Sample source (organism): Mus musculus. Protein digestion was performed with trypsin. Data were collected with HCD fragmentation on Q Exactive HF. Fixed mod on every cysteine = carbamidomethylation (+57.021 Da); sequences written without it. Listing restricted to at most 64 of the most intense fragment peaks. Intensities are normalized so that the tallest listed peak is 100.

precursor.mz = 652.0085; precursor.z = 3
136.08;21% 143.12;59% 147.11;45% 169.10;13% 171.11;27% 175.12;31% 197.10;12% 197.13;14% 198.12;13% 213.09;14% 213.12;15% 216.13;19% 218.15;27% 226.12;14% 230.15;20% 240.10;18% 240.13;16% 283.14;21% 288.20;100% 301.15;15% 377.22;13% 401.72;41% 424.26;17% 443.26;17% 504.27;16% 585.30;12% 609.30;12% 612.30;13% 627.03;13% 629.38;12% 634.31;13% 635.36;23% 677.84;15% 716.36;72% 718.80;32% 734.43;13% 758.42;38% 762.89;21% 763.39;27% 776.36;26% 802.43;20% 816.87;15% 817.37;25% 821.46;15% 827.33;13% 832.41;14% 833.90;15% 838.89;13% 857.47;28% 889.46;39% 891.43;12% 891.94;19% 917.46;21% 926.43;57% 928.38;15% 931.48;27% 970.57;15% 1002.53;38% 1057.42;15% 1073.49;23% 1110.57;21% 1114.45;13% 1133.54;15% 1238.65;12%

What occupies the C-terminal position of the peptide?
The residue is arginine (R).

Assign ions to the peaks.
y1 +R at 175.12 | y2 +L at 288.20 | y4 +TD at 504.27 | y6 +PD at 716.36 | y8 +SK at 931.48 | y9 +W[Oxidation] at 1133.54 | b4 at 424.26 | b6 +PN at 635.36 | b7 +V at 734.43 | b8 +S at 821.46 | b10 +W[Oxidation]S at 1110.57 | b11 +K at 1238.65 | b15^2 at 833.90 | y5-H2O^2 at 301.15 | b2-NH3 at 197.10

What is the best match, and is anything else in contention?
GRPIPNVSW[Oxidation]SKPDTDLR 90%